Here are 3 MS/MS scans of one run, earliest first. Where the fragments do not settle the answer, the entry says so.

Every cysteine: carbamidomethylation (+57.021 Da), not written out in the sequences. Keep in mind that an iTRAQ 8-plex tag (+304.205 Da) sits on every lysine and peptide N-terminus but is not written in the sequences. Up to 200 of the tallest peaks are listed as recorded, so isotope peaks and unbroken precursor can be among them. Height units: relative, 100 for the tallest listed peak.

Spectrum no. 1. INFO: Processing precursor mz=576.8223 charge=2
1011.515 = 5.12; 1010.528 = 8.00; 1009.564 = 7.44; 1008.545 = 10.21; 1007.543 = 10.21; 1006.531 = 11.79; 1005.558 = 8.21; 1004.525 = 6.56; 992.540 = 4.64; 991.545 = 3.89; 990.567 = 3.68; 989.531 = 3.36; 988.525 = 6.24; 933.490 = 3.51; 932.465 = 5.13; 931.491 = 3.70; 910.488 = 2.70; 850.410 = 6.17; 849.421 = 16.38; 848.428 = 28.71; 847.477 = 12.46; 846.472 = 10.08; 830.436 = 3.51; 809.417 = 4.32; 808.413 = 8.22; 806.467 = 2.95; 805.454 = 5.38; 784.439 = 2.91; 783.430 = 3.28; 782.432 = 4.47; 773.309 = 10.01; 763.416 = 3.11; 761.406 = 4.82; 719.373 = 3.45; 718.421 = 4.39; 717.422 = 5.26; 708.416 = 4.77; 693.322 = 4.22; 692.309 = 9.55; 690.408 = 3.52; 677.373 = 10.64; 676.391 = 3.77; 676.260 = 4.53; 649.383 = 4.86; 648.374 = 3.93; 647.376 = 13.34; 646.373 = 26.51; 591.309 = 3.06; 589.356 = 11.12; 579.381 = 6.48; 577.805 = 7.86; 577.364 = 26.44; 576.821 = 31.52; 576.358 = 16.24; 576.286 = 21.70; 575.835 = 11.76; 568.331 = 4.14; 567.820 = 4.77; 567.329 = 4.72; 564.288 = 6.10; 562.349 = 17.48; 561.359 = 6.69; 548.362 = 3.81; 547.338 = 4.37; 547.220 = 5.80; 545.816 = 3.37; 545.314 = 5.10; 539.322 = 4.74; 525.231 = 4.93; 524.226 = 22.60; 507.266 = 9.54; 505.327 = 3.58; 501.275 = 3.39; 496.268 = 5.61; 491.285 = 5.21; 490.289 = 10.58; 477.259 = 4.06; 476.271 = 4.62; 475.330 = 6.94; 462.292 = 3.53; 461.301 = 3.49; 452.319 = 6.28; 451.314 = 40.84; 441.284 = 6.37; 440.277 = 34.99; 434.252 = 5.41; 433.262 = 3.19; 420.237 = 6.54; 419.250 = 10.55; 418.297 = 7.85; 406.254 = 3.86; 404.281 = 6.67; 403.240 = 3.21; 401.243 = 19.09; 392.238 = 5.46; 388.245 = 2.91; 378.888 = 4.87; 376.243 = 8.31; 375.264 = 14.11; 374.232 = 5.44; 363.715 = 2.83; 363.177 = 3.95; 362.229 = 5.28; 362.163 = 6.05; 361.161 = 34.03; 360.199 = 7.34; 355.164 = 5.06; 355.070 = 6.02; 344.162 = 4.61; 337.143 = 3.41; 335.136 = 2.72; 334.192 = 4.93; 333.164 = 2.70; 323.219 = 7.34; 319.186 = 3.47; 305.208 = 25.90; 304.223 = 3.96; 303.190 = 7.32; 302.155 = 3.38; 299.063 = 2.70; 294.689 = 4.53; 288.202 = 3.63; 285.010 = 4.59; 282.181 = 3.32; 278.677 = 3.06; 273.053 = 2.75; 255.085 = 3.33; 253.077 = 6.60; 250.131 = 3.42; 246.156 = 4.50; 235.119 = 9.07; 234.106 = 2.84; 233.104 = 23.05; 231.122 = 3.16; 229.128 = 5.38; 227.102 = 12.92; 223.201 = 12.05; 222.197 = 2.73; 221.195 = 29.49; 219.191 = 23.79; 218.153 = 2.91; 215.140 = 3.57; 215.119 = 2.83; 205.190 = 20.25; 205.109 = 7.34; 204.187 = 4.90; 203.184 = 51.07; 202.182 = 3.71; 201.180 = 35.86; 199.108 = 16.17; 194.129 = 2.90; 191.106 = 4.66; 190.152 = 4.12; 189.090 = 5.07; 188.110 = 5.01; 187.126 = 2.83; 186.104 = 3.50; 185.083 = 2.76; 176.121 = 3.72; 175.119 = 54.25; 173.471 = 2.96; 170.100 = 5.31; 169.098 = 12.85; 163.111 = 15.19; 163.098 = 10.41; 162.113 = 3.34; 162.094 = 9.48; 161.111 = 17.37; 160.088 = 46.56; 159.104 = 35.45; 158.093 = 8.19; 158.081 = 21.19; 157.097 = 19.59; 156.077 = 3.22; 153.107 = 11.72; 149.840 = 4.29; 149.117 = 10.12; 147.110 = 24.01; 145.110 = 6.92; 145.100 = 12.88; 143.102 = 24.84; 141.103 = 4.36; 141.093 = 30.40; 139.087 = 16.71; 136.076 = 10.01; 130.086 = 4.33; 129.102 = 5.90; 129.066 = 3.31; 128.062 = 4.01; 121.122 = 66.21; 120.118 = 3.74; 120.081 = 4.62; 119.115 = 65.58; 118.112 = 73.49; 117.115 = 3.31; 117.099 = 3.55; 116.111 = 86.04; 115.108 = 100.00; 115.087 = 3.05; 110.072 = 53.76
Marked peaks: 175.119: y1+ +R; 246.156: y2+ +A; 476.271: y4+ +MV; 589.356: y5+ +I; 646.373: y6+ +G; 761.406: y7+ +D; 392.238: b1+ +S; 507.266: b2+ +D; 564.288: b3+ +G; 677.373: b4+ +I; 808.413: b5+ +M; 158.093: y1-NH3+; 229.128: y2-NH3+; 649.383: a4+; 567.820: prec-H2O++; 576.821: prec++; 115.108: reporter; 116.111: reporter; 117.115: reporter; 118.112: reporter; 119.115: reporter; 120.118: reporter; 121.122: reporter; 176.121: y1+ M+1; 647.376: y6+ M+1; 648.374: y6+ M+2; 809.417: b5+ M+1
Sequences that fit:
  SDGIMVAR | 0.80

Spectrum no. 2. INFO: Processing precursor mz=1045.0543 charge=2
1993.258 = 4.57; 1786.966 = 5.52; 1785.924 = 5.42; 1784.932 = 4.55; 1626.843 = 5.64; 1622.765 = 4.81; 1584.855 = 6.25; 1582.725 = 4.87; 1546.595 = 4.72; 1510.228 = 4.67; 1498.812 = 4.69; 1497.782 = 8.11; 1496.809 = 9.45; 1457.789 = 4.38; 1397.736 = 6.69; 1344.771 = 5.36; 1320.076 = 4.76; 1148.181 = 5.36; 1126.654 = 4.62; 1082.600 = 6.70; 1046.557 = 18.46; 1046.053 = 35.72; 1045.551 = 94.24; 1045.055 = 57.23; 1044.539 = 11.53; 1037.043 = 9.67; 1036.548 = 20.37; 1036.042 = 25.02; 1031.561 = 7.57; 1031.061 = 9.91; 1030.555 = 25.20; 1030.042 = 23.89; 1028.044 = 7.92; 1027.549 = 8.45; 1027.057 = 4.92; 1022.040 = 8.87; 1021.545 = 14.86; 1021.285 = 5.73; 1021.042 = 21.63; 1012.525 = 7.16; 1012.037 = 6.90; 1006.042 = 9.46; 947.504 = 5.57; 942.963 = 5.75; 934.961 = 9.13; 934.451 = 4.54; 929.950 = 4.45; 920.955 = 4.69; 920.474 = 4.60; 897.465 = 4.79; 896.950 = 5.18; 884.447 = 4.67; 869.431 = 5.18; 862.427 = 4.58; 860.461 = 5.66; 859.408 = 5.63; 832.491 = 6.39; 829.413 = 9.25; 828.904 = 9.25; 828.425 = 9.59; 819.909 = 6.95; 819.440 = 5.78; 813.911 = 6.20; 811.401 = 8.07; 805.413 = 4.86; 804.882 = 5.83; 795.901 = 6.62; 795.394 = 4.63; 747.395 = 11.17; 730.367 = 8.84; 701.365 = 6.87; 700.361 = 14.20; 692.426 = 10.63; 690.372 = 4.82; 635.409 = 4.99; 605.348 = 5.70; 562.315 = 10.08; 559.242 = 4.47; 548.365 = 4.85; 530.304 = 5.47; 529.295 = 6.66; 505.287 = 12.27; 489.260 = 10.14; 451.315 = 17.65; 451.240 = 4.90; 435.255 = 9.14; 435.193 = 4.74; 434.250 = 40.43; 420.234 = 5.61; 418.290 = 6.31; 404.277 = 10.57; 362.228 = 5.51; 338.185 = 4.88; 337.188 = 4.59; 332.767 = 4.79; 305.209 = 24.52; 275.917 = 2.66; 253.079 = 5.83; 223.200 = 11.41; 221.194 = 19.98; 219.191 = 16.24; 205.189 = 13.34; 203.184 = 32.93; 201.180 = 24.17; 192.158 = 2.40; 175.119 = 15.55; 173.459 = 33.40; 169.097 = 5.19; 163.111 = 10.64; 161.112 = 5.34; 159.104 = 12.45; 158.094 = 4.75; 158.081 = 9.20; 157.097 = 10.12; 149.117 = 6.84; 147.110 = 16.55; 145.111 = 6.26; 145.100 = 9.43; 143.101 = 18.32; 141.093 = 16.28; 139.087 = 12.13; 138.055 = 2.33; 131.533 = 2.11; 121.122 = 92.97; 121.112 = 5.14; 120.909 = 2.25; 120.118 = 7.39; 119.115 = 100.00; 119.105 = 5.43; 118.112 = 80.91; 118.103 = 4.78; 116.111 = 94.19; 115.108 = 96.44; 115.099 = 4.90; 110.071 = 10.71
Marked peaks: 451.315: y1+ +K; 635.409: y3+ +PS; 692.426: y4+ +G; 859.408: y5+ +E[+37.9559]; 700.361: y11++; 1584.855: y14+ +GAG; 828.425: y15++ +A; 434.250: b1+ +E; 505.287: b2+ +A; 562.315: b3+ +G; 690.372: b5+ +AG; 747.395: b6+ +G; 860.461: b7+ +L; 947.504: b8+ +S; 819.440: y15-H2O++; 819.909: y15-NH3++; 1036.042: prec-H2O++; 1045.055: prec++; 305.209: cleaved tag; 115.108: reporter; 116.111: reporter; 118.103: reporter; 118.112: reporter; 119.105: reporter; 119.115: reporter; 120.118: reporter; 121.112: reporter; 121.122: reporter; 435.255: b1+ M+1; 1036.548: prec-H2O++ M+1; 1037.043: prec-H2O++ M+2; 1045.551: prec++ M+1; 1046.053: prec++ M+2; 1046.557: prec++ M+3
Sequences that fit:
  EAGAGGLSIAVEGPSK + a potassium ion in place of a proton (+37.956 Da) (site open) | 0.90

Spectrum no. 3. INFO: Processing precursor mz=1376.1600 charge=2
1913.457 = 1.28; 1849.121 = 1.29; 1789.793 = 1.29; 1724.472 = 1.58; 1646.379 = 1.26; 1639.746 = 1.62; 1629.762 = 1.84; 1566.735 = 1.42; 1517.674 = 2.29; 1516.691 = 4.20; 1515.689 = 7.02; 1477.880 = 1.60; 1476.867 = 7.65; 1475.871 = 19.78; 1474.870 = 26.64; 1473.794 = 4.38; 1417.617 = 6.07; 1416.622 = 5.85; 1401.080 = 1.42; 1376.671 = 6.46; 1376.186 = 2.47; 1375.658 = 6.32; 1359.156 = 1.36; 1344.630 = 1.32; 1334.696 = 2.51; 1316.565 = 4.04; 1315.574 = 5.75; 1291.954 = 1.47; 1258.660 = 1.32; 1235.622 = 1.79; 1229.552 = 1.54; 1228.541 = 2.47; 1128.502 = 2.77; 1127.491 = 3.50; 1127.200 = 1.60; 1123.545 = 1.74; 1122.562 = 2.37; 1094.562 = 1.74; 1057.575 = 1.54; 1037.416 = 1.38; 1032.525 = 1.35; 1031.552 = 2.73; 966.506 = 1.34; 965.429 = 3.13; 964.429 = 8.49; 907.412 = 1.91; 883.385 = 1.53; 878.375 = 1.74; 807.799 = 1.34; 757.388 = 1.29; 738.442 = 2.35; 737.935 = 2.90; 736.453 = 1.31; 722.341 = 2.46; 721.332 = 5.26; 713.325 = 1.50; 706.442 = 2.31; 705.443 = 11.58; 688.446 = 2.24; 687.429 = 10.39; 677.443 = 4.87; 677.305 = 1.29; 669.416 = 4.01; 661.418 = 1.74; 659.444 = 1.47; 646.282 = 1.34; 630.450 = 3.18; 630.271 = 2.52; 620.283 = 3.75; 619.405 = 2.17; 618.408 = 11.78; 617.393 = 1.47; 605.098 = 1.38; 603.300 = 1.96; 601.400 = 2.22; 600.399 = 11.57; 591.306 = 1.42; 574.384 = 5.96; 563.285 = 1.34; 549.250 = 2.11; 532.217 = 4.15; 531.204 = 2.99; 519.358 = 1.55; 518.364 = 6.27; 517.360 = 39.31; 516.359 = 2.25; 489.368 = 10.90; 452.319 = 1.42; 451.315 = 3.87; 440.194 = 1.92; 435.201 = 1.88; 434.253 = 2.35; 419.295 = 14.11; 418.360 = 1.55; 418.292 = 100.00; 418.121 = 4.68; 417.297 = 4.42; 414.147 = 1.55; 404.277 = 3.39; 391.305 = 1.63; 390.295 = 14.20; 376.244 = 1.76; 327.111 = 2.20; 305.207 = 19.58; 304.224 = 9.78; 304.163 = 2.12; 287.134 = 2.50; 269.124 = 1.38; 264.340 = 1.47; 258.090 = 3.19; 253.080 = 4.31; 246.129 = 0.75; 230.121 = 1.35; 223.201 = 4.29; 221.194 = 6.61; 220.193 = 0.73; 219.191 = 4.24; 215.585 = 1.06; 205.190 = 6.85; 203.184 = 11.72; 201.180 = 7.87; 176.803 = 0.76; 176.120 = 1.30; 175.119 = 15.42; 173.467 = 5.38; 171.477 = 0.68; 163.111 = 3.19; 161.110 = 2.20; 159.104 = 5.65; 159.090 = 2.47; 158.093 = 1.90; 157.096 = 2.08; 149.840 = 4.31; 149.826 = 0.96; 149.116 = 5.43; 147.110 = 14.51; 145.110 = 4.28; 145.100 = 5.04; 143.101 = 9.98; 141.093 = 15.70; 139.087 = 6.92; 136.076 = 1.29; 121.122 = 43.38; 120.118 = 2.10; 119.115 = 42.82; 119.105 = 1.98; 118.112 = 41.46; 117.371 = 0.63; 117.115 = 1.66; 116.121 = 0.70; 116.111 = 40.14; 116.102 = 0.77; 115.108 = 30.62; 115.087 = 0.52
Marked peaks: 175.119: y1+ +R; 304.163: y2+ +E; 435.201: y3+ +M; 549.250: y4+ +N; 620.283: y5+ +A; 721.332: y6+ +T; 907.412: y7+ +W; 964.429: y8+ +G; 1127.491: y9+ +Y; 1228.541: y10+ +T; 1315.574: y11+ +S; 1416.622: y12+ +T; 1515.689: y13+ +V; 418.292: b1+ +L; 517.360: b2+ +V; 618.408: b3+ +T; 705.443: b4+ +S; 1122.562: b7+ +PCC; 1235.622: b8+ +I; 1334.696: b9+ +V; 158.093: y1-NH3+; 287.134: y2-NH3+; 532.217: y4-NH3+; 600.399: b3-H2O+; 687.429: b4-H2O+; 390.295: a1+; 489.368: a2+; 1094.562: a7+; 1375.658: prec++; 258.090: internal PC; 418.121: internal PCC; 531.204: internal PCCI; 630.271: internal PCCIV; 136.076: Y immonium; 159.090: W immonium; 115.108: reporter; 116.102: reporter; 116.111: reporter; 116.121: reporter; 117.115: reporter; 118.112: reporter; 119.105: reporter; 119.115: reporter; 120.118: reporter; 121.122: reporter; 176.120: y1+ M+1; 419.295: b1+ M+1; 518.364: b2+ M+1; 601.400: b3-H2O+ M+1; 706.442: b4+ M+1; 722.341: y6+ M+1; 965.429: y8+ M+1; 1128.502: y9+ M+1; 1229.552: y10+ M+1; 1417.617: y12+ M+1; 1516.691: y13+ M+1
Sequences that fit:
  LVTSPCCIVTSTYGWTANMER with an M+1 precursor | 0.99
PTMs: only the fixed ones | Theoretical neutral mass: 2749.3180 Da | Intensity explained: 62% | Order not shown by the fragments: P5-C7

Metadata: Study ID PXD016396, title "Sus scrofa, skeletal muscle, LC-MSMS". Sample source (organism): Sus scrofa domesticus. Sample conditions: run type: fraction series; strain: Duroc x Landrace x Large White crossbred; material: longissimus dorsi skeletal muscle; multiplexed diets: control (1.31% lysine), lysine deficiency (0.83% lysine), lysine rescue, pooled reference; fraction: 12. The peptides come from proteins digested with trypsin. Acquisition: HCD on Orbitrap Fusion.